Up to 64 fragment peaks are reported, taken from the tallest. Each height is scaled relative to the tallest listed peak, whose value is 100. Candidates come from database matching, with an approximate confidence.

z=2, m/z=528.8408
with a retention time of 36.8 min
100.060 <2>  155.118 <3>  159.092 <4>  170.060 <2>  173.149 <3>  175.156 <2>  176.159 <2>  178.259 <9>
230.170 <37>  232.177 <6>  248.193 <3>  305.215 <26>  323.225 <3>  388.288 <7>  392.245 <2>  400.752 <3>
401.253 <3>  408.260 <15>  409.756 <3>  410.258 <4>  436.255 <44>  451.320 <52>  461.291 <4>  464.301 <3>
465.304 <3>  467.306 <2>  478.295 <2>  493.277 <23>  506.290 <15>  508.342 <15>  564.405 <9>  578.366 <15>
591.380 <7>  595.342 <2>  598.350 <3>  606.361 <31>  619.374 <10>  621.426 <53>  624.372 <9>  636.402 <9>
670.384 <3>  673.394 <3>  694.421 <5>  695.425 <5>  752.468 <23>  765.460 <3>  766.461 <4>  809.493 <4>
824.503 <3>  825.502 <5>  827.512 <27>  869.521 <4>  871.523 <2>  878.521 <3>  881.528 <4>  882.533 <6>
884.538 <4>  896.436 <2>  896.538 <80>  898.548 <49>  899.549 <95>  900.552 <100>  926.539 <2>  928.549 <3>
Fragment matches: [(451.320, "y1+ +K[+304.2071]"), (564.405, "y2+ +L"), (621.426, "y3+ +G"), (436.255, "b4+"), (493.277, "b5+ +G"), (606.361, "b6+ +L"), (408.260, "a4+"), (578.366, "a6+"), (305.215, "tag ion")]
Putative IDs:
1. QPLPGLK[+304.2071] [0.70]
Measured neutral mass: 1055.667 Da

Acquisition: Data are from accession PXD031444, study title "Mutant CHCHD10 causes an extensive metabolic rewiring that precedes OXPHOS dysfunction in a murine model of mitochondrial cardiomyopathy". The sample originates from Mus musculus. Experimental condition: material: heart. Digestion protease: trypsin. Acquisition details: instrument Orbitrap Fusion Lumos, fragmentation HCD.